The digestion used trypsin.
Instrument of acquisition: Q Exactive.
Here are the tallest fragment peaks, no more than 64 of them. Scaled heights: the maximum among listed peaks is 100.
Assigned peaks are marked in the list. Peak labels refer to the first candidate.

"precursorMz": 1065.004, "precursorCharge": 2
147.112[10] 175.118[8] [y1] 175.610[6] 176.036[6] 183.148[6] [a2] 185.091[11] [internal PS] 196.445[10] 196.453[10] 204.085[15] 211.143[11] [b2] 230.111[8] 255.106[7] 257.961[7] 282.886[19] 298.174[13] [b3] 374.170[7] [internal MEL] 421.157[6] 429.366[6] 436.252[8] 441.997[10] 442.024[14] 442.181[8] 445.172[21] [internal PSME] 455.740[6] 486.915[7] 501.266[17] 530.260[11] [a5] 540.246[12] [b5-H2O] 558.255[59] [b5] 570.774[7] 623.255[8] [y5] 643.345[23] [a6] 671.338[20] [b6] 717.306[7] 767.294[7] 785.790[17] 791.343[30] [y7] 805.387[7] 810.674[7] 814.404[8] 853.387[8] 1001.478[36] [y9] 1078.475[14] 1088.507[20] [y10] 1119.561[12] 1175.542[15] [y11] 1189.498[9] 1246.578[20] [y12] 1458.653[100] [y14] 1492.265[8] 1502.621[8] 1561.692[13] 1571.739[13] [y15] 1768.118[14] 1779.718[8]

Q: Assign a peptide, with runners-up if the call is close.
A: LPSMELPDASSPLPASNSC[Carbamidomethyl]R (very high)

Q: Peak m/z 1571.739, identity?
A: The peak at m/z 1571.739 is y15: the last 15 residues (LPDASSPLPASNSCR), charge 1+.

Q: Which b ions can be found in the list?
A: b2, b3, b5 and b6.